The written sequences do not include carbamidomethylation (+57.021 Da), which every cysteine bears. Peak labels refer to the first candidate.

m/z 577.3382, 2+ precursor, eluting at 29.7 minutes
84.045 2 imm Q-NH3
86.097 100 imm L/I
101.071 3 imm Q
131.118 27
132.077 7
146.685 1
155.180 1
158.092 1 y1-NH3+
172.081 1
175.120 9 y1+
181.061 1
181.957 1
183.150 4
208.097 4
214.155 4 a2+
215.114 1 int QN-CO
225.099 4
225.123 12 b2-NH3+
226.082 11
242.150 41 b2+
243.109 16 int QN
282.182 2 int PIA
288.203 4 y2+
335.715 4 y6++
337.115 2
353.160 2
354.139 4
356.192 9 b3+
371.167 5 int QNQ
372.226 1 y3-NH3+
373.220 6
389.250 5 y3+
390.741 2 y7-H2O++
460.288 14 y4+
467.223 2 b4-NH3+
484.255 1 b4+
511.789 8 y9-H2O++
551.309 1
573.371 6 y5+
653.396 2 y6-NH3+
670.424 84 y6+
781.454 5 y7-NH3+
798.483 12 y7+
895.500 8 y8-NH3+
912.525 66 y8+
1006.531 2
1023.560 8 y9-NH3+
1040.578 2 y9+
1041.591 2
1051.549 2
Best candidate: IQNQPIATLR [99%]
Formula: C50H88N16O15; Calculated mass: 1152.6615 Da; Intensity explained: 84%; Bonds covered: 9 of 9; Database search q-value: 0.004; Source protein: Uncharacterized protein C17orf78 homolog (Gm11437, Q5QR91); Protein's organism: Mus musculus; Precursor neutral mass: 1152.662 Da; Peptide ends: one end was not made by the enzyme

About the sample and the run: Derived from Mus musculus. Recorded for this sample: strain: Sf9 cells; material: purified protein from culture medium (gel band); genotype: expression of mouse Gm11437-FLAG-His; extract: in-gel digestion. Proteins were cut into peptides with chymotrypsin. What were the spectra measured on? Q Exactive.